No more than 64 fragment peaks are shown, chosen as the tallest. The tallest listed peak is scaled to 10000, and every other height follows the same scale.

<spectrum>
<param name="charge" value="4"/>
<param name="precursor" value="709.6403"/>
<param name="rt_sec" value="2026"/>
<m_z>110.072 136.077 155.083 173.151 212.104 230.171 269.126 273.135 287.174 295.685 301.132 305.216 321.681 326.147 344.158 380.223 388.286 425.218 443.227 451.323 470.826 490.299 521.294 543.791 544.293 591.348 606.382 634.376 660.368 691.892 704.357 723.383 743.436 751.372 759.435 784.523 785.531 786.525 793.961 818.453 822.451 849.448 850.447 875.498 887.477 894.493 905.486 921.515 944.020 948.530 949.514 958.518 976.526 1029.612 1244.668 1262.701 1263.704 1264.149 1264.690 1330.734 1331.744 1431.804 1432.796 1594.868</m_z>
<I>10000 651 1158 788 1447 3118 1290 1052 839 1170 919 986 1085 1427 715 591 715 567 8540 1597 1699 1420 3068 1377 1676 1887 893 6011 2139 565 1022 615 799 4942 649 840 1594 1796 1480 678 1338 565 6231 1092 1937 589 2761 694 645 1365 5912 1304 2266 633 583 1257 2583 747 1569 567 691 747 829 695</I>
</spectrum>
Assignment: [TMTpro]-GQTC[Carbamidomethyl]VVHYTGMLEDGK[TMTpro]K[TMTpro]
Estimated probability: 99%
Modifications: a TMTpro tag on the N-terminus, carbamidomethylation on C4, a TMTpro tag on K16 and a TMTpro tag on K17 | Elemental formula: C105[13C]21H206N26[15N]6O36S2 | Calculated mass: 2834.5241 Da | Bonds covered: 11 of 16 | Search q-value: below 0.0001 | Source protein: Peptidyl-prolyl cis-trans isomerase FKBP1A (Fkbp1a, P26883) | Location: 20-36 | Measured neutral mass: 2834.532 Da
Peaks accounted for: 110.072 is immonium H, 850.447 is b5, 949.514 is b6, 751.372 is b4, 591.348 is b3, 470.826 is y3(2+), 544.293 is b7(2+) iso1, 451.323 is y1, 793.961 is y9(2+), 490.299 is b2, 543.791 is b7(2+), 822.451 is a5, 875.498 is y10(2+), 704.357 is b10(2+), 305.216 is tag ion, 743.436 is y8(2+), 921.515 is a6, 136.077 is immonium Y, 944.020 is y11(2+), 723.383 is a4

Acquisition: Taxonomy: Mus musculus. Experimental condition: material: medial prefrontal cortex. Digestion protease: trypsin. The instrument used was Orbitrap Fusion Lumos.